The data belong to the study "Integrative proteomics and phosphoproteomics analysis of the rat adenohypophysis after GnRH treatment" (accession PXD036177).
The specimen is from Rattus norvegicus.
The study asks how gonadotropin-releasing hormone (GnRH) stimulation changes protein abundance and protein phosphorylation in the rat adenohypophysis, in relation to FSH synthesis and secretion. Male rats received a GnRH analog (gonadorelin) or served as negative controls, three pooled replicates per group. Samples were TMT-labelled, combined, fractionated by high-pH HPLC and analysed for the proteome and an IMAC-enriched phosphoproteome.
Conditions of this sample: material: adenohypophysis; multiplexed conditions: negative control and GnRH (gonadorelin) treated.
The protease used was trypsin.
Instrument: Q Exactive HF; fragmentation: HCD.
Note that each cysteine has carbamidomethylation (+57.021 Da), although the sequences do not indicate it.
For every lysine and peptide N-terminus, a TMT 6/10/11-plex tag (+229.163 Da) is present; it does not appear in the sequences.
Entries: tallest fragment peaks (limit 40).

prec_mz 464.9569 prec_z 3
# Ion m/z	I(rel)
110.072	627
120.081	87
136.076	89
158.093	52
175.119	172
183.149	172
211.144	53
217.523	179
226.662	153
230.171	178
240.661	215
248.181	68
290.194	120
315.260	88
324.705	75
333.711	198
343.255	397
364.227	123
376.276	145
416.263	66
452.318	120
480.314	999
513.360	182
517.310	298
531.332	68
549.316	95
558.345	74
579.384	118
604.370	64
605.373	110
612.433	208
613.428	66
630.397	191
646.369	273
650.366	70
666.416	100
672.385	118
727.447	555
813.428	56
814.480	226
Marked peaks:
110.072: imm(H)
158.093: y1-NH3
175.119: y1
183.149: internal PL-CO
211.144: internal PL
230.171: intact tag
240.661: b2++
290.194: b3++
315.260: a1
324.705: b4-H2O++
333.711: b4++
343.255: b1
364.227: y6++
416.263: y3
452.318: a2
480.314: b2
517.310: y4
579.384: b3
630.397: y5
666.416: b4
727.447: y6
814.480: y7
Candidate peptides:
#1 LHVSPLTQIR (prob. 99%)
Mods: only the fixed ones
Error: +2.7 ppm
Intensity explained: 71%
Backbone bonds with an ion: 8 of 9
From protein: Peptidylprolyl isomerase domain and WD repeat-containing protein 1 (Ppwd1, A6I5F6)
Protein positions: 221-230
Species: Rattus norvegicus
Residues whose order the peaks leave open: Q8-I9